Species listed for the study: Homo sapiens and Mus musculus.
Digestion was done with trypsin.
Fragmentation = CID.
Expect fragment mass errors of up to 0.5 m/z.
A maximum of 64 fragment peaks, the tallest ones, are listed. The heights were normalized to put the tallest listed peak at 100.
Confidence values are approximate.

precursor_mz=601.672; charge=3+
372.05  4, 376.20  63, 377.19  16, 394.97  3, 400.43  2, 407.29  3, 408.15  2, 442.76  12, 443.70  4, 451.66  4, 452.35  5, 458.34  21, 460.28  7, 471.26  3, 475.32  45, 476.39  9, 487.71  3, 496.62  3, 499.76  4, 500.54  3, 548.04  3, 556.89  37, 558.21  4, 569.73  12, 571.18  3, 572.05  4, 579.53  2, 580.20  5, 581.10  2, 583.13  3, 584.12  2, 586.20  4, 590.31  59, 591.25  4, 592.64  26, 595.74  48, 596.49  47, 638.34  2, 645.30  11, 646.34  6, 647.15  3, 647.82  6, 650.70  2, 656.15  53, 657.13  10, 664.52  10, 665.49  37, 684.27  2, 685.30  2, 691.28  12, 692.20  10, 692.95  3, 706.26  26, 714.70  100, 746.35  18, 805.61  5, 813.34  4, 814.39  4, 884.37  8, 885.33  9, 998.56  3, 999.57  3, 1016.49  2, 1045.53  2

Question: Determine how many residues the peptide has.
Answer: It contains 14 residues.

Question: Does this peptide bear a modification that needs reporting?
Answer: Yes, list a TMT 6/10/11-plex tag on the N-terminus and a TMT 6/10/11-plex tag on K14.

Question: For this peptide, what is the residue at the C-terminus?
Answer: Residue: lysine (K).

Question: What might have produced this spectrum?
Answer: {"[TMT6plex]-AVASSPAANNSEVK[TMT6plex]": "very high"}

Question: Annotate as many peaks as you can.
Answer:
714.70 b13(2+)
376.20 y1
595.74 precursor-H2O(3+)
475.32 y2
556.89 b10(2+)
458.34 y2-NH3
377.19 y1 13C
442.76 b8(2+)
691.28 y4
645.30 b5
476.39 y2 13C
884.37 b8
646.34 b5 13C
813.34 b7
499.76 b9(2+)
558.21 b4
998.56 b9
471.26 b3
407.29 b7(2+)

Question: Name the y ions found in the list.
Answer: y1, y2 and y4.

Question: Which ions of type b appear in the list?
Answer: b3, b4, b5, b7, b8, b9, b10 and b13.

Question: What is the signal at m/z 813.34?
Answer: At m/z 813.34 the ion is b7, which denotes the first 7 residues (AVASSPA), charge 1+.

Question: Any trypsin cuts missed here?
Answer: No missed sites.